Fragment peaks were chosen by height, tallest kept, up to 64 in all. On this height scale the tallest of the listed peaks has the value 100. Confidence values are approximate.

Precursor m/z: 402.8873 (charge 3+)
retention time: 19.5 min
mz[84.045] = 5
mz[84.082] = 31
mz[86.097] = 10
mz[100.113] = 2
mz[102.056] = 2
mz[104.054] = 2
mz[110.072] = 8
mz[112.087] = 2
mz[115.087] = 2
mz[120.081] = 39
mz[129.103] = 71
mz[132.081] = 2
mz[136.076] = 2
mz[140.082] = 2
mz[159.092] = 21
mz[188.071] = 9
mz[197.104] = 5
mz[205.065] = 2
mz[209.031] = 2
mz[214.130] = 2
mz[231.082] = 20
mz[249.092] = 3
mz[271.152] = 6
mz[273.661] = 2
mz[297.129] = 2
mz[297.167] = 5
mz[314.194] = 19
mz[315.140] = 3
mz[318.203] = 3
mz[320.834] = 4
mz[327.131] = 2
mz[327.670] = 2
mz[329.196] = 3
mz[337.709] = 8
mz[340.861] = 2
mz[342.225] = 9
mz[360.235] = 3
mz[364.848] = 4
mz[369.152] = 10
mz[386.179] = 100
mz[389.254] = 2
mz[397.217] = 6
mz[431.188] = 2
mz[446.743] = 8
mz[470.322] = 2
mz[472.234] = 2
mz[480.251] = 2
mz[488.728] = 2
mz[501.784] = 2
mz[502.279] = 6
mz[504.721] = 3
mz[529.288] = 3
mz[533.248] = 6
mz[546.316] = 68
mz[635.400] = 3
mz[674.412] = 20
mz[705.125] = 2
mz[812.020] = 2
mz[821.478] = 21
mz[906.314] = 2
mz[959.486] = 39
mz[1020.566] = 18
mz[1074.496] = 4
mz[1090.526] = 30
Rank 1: RGGDFKGRKW
Estimated probability: 99%
Mods: none | Protein's organism: Homo sapiens | Precursor neutral mass: 1205.640 Da | Order not fixed by the main ion series: R1-G2, G7-K9
Matched peaks:
mz[84.045] = 5 [unknown]
mz[84.082] = 31 [immonium K-NH3]
mz[86.097] = 10 [unknown]
mz[100.113] = 2 [unknown]
mz[102.056] = 2 [unknown]
mz[104.054] = 2 [unknown]
mz[110.072] = 8 [unknown]
mz[112.087] = 2 [immonium R-NH3]
mz[115.087] = 2 [unknown]
mz[120.081] = 39 [immonium F]
mz[129.103] = 71 [unknown]
mz[132.081] = 2 [unknown]
mz[136.076] = 2 [unknown]
mz[140.082] = 2 [unknown]
mz[159.092] = 21 [immonium W]
mz[188.071] = 9 [unknown]
mz[197.104] = 5 [b2-NH3]
mz[205.065] = 2 [unknown]
mz[209.031] = 2 [unknown]
mz[214.130] = 2 [b2]
mz[231.082] = 20 [unknown]
mz[249.092] = 3 [unknown]
mz[271.152] = 6 [b3]
mz[273.661] = 2 [y4 2+]
mz[297.129] = 2 [unknown]
mz[297.167] = 5 [unknown]
mz[314.194] = 19 [unknown]
mz[315.140] = 3 [unknown]
mz[318.203] = 3 [unknown]
mz[320.834] = 4 [unknown]
mz[327.131] = 2 [unknown]
mz[327.670] = 2 [unknown]
mz[329.196] = 3 [y5-NH3 2+]
mz[337.709] = 8 [y5 2+]
mz[340.861] = 2 [unknown]
mz[342.225] = 9 [KGR internal]
mz[360.235] = 3 [unknown]
mz[364.848] = 4 [unknown]
mz[369.152] = 10 [b4-NH3]
mz[386.179] = 100 [b4]
mz[389.254] = 2 [unknown]
mz[397.217] = 6 [p-NH3 3+]
mz[431.188] = 2 [unknown]
mz[446.743] = 8 [unknown]
mz[470.322] = 2 [KGRK internal]
mz[472.234] = 2 [unknown]
mz[480.251] = 2 [unknown]
mz[488.728] = 2 [unknown]
mz[501.784] = 2 [b9 2+]
mz[502.279] = 6 [unknown]
mz[504.721] = 3 [unknown]
mz[529.288] = 3 [y4-NH3]
mz[533.248] = 6 [b5]
mz[546.316] = 68 [y4]
mz[635.400] = 3 [unknown]
mz[674.412] = 20 [y5]
mz[705.125] = 2 [unknown]
mz[812.020] = 2 [unknown]
mz[821.478] = 21 [y6]
mz[906.314] = 2 [unknown]
mz[959.486] = 39 [unknown]
mz[1020.566] = 18 [unknown]
mz[1074.496] = 4 [unknown]
mz[1090.526] = 30 [unknown]

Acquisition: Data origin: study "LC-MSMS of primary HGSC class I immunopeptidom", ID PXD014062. The origin of the sample is Homo sapiens. Tumor homogenized in CHAPS lysis buffer; MHC class I peptides immunoprecipitated with W6/32 antibody beads, dried; nano-LC C18 56-min gradient on Q Exactive HF, data-dependent top-20 MS/MS. Recorded for this sample: material: ovarian tumor tissue; clinical group: high-grade serous ovarian carcinoma; extract: MHC class I immunoprecipitated peptides (W6/32). Digestion enzyme: none used. Note that the instrument was Q Exactive HF.